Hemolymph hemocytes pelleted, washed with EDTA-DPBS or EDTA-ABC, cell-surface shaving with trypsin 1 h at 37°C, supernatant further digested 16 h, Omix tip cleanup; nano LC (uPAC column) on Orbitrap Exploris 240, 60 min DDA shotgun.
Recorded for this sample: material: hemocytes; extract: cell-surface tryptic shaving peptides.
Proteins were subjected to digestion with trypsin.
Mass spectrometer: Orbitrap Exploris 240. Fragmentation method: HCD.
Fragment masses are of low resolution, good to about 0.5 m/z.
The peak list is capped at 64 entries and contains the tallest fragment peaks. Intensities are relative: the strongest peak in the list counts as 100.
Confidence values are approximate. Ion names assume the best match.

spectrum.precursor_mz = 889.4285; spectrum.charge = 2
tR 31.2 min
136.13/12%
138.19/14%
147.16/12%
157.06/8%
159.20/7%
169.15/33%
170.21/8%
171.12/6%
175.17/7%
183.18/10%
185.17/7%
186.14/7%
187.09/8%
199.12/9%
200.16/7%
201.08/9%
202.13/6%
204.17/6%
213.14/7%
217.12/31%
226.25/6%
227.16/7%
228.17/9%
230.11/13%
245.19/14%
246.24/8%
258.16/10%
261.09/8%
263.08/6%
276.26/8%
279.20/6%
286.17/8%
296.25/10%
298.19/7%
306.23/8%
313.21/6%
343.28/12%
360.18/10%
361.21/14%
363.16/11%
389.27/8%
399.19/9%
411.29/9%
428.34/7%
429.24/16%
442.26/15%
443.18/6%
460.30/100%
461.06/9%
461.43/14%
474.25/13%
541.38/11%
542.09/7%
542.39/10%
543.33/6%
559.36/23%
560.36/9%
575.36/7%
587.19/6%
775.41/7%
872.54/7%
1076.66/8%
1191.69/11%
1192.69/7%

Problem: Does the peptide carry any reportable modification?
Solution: The answer is no.

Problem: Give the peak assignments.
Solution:
147.16: y1+
276.26: y2+
363.16: y3+
460.30: y4+
559.36: y5+
1076.66: y10+
1191.69: y11+
245.19: b2+
360.18: b3+
474.25: b4+
258.16: y2-H2O+
442.26: y4-H2O+
541.38: y5-H2O+
227.16: b2-H2O+
228.17: b2-NH3+
872.54: b8-H2O+
217.12: a2+
560.36: y5+ iso1
1192.69: y11+ iso1

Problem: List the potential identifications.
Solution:
#1 LMDNIDTSISEVPSEK [0.99]

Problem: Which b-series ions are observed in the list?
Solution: b2, b3 and b4.

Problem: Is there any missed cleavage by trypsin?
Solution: The peptide contains none.